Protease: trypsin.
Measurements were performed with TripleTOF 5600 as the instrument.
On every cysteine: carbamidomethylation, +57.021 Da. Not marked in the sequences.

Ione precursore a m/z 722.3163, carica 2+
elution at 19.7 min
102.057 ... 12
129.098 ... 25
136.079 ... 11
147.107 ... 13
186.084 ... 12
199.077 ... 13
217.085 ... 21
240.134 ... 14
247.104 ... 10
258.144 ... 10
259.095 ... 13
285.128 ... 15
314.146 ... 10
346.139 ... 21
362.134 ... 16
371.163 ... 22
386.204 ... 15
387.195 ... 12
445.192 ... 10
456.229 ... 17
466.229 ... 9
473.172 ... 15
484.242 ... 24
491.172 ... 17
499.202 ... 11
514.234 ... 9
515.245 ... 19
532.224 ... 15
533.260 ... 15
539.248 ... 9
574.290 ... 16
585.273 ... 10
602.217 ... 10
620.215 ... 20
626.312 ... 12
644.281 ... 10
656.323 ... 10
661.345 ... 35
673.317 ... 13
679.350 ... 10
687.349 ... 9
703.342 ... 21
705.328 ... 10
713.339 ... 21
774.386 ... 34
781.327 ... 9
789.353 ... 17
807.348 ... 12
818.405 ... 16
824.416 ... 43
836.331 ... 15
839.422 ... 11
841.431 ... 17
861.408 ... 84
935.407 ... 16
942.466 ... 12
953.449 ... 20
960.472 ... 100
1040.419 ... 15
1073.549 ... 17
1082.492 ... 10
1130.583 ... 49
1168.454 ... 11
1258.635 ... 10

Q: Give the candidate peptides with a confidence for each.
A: (-17.03)-QYSEEYKEQEK (confidence 99%)

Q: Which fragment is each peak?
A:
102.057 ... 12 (?)
129.098 ... 25 (?)
136.079 ... 11 (?)
147.107 ... 13 (?)
186.084 ... 12 (?)
199.077 ... 13 (?)
217.085 ... 21 (?)
240.134 ... 14 (?)
247.104 ... 10 (a2)
258.144 ... 10 (y2-18)
259.095 ... 13 (?)
285.128 ... 15 (?)
314.146 ... 10 (?)
346.139 ... 21 (?)
362.134 ... 16 (b3)
371.163 ... 22 (?)
386.204 ... 15 (y3-18)
387.195 ... 12 (y3-17)
445.192 ... 10 (?)
456.229 ... 17 (?)
466.229 ... 9 (?)
473.172 ... 15 (b4-18)
484.242 ... 24 (?)
491.172 ... 17 (b4)
499.202 ... 11 (?)
514.234 ... 9 (?)
515.245 ... 19 (y4-18)
532.224 ... 15 (?)
533.260 ... 15 (y4)
539.248 ... 9 (?)
574.290 ... 16 (?)
585.273 ... 10 (y9^2)
602.217 ... 10 (b5-18)
620.215 ... 20 (b5)
626.312 ... 12 (?)
644.281 ... 10 (?)
656.323 ... 10 (?)
661.345 ... 35 (y5)
673.317 ... 13 (?)
679.350 ... 10 (?)
687.349 ... 9 (?)
703.342 ... 21 (?)
705.328 ... 10 (?)
713.339 ... 21 (?)
774.386 ... 34 (?)
781.327 ... 9 (?)
789.353 ... 17 (?)
807.348 ... 12 (?)
818.405 ... 16 (?)
824.416 ... 43 (y6)
836.331 ... 15 (?)
839.422 ... 11 (?)
841.431 ... 17 (?)
861.408 ... 84 (?)
935.407 ... 16 (?)
942.466 ... 12 (?)
953.449 ... 20 (y7)
960.472 ... 100 (?)
1040.419 ... 15 (b8)
1073.549 ... 17 (?)
1082.492 ... 10 (y8)
1130.583 ... 49 (?)
1168.454 ... 11 (?)
1258.635 ... 10 (?)

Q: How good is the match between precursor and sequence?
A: By calculation the m/z is 722.3174, which means an error of -1.5 ppm.

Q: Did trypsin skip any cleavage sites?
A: 1 in total, after K7.

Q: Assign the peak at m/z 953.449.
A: m/z 953.449, ion y7, the last 7 residues (EYKEQEK), charge 1+.

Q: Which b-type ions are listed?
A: b3, b4, b5 and b8.